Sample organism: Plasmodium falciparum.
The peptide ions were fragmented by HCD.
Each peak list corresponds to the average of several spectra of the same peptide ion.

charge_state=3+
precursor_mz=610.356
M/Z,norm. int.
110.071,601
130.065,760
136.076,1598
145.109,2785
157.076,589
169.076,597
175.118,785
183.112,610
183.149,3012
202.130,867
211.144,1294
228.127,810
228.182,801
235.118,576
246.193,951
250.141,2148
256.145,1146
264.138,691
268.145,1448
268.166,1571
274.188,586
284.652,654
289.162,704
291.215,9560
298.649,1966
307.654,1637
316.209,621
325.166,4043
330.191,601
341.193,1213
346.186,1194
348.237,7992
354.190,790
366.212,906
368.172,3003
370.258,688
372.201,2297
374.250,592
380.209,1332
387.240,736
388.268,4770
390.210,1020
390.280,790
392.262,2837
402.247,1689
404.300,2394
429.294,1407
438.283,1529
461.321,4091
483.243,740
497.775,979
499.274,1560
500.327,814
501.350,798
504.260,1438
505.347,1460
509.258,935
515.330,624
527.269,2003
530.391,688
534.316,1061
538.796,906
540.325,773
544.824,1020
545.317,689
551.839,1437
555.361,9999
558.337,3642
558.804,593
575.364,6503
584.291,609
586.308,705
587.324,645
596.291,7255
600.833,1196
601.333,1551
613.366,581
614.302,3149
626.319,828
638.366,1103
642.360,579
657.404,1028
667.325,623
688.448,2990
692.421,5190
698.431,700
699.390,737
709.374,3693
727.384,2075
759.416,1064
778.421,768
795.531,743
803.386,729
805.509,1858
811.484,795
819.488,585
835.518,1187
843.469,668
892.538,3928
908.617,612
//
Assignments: 291.22: y1 +K[iTRAQ4plex]; 348.24: y2 +G; 461.32: y3 +L; 575.36: y4 +N; 688.45: y5 +L; 835.52: y6 +F; 892.54: y7 +G; 551.84: y9(2+) +PI; 202.13: b1 +[iTRAQ4plex]-G; 289.16: b2 +S; 390.21: b3 +T; 527.27: b4 +H; 264.14: b4(2+); 614.30: b5 +S; 307.65: b5(2+); 727.38: b6 +I; 497.78: b9(2+) +PIG; 274.19: y1-NH3; 558.34: y4-NH3; 372.20: b3-H2O; 509.26: b4-H2O; 596.29: b5-H2O; 298.65: b5-H2O(2+); 709.37: b6-H2O; 499.27: a4; 586.31: a5; 699.39: a6; 183.15: IP-CO internal; 211.14: IP internal; 268.17: PIG internal; 642.36: PIGFLN internal; 110.07: immonium H; 145.11: tag ion
Peptide call: [iTRAQ4plex]-GSTHSIPIGFLNLGK[iTRAQ4plex]
Certainty: almost certain, 99%
Also possible: -
Mods: an iTRAQ 4-plex tag on the N-terminus and an iTRAQ 4-plex tag on K15
Calculated monoisotopic mass: 1828.0451 Da
Share of listed intensity explained: 49%
Bond coverage: 13 of 14